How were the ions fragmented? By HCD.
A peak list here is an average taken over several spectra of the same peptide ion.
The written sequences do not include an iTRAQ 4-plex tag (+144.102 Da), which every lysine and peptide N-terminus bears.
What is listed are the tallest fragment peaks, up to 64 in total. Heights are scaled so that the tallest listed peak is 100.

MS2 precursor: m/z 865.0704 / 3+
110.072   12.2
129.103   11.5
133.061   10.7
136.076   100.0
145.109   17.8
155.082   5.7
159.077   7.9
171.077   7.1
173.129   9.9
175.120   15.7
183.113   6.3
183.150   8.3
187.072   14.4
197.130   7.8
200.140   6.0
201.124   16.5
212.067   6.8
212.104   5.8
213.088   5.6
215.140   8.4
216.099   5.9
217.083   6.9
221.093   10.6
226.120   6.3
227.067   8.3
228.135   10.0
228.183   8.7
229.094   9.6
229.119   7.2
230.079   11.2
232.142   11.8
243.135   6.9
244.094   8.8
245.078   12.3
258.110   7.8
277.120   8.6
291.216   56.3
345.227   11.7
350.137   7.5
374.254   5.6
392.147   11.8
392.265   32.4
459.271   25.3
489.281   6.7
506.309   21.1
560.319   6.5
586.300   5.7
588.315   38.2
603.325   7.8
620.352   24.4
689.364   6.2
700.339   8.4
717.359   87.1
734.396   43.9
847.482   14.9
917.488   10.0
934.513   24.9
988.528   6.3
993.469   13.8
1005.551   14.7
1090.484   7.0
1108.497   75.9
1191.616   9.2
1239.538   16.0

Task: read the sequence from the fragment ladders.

The precursor ion at m/z 865.0704 carries charge 3+, so its neutral mass is 2592.189 Da.

Stepping through the y ions from the C-terminus, beginning from water plus a proton (19.018):
y1 291.216: +272.198 = K(+144.10)
y2 392.265: +101.049 = T
y3 506.309: +114.044 = N
y4 620.352: +114.043 = N
y5 734.396: +114.044 = N
y6 847.482: +113.086 = L/I
y7 934.513: +87.031 = S
y8 1005.551: +71.038 = A
y? 1191.616: +186.065 = a gap that fits W, or A + D, or E + G (order open)
Interval from the last y ion to the full peptide (MH+): 1401.58 = residues not identified by this step

Here is the b series, read from the N-terminus and starting from a proton (1.007):
b1 232.142: +231.135 = S with the terminal +144.10
b2 345.227: +113.085 = L/I
b3 459.271: +114.044 = N
b4 588.315: +129.044 = E
b5 717.359: +129.044 = E
b7 993.469: +276.110 = a gap that fits E + F (order open)
b8 1108.497: +115.028 = D
b9 1239.538: +131.041 = M

The complement of y 1191.616 lies 163.05 from b 1239.538: Y

Reading, N- to C-terminus: SLNEE[276.110]DMY[186.065]ASLNNNTK (unresolved stretches are given as masses). L stands for leucine or isoleucine, which have the same mass.

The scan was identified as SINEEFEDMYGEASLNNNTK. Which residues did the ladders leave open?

276.110 = FE (calculated 276.111)
186.065 = GE (calculated 186.064)
The whole peptide comes to 2592.189 Da, against 2592.189 measured.

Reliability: near certain
Fragment annotation: {"136.076": "immonium Y", "717.359": "b5", "1108.497": "b8", "291.216": "y1", "734.396": "y5", "588.315": "b4", "392.265": "y2", "459.271": "b3", "934.513": "y7", "620.352": "y4", "506.309": "y3", "145.109": "tag ion", "201.124": "int(SL)", "1239.538": "b9", "847.482": "y6", "1005.551": "y8", "187.072": "int(GE)", "993.469": "b7", "245.078": "int(ED)", "392.147": "int(FED)", "232.142": "b1", "345.227": "b2", "221.093": "int(YG)", "228.135": "int(IN)", "917.488": "y7-NH3", "173.129": "int(SL-CO)", "229.094": "int(NN)", "1191.616": "y10", "244.094": "int(NE)", "277.120": "int(EF)", "227.067": "int(ED-H2O)", "159.077": "int(AS)", "258.110": "int(GEA)", "603.325": "y4-NH3", "350.137": "int(YGE)", "1090.484": "b8-H2O", "217.083": "int(ED-CO)", "489.281": "y3-NH3", "560.319": "a4", "183.113": "int(SL-H2O)", "988.528": "y8-NH3", "689.364": "a5", "200.140": "int(IN-CO)", "216.099": "int(NT)", "374.254": "y2-H2O"}